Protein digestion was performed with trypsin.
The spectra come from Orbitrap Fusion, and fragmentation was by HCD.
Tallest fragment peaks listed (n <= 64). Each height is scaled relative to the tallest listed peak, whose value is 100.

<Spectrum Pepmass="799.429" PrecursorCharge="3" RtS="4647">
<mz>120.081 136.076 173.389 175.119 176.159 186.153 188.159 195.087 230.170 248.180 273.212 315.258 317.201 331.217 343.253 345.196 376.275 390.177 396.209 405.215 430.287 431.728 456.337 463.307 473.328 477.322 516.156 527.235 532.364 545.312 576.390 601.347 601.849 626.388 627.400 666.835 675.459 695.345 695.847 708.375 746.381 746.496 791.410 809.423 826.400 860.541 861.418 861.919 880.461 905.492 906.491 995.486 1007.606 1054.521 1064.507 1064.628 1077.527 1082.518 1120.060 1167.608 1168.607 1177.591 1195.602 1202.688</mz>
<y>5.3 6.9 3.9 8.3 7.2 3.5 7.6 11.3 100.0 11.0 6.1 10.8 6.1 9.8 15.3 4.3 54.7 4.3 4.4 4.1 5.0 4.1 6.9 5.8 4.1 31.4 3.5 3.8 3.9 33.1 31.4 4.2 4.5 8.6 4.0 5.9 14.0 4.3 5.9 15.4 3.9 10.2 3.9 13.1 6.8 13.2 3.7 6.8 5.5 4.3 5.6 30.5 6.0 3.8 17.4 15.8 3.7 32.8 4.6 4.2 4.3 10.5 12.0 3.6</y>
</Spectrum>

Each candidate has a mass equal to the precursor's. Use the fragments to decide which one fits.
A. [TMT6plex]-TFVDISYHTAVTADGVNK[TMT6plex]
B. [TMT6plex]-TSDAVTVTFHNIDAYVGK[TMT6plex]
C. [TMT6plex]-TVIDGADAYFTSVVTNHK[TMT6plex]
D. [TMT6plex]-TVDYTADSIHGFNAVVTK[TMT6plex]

D: [TMT6plex]-TVDYTADSIHGFNAVVTK[TMT6plex].

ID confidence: 99%
Peak assignments:
120.081 → imm(F)
136.076 → imm(Y)
195.087 → int(HG)
230.170 → cleaved tag
331.217 → b1
376.275 → y1
390.177 → int(GFNA)
430.287 → b2
477.322 → y2
545.312 → b3
576.390 → y3
601.347 → y9^2+
601.849 → y9^2+ iso1
666.835 → b10^2+
675.459 → y4
695.345 → b11^2+
695.847 → b11^2+ iso1
708.375 → b4
746.496 → y5
791.410 → b5-H2O
809.423 → b5
860.541 → y6
861.418 → b14^2+
861.919 → b14^2+ iso1
880.461 → b6
995.486 → b7
1007.606 → y7
1054.521 → a8
1064.507 → b8-H2O
1064.628 → y8
1082.518 → b8
1167.608 → a9
1168.607 → a9 iso1
1177.591 → b9-H2O
1195.602 → b9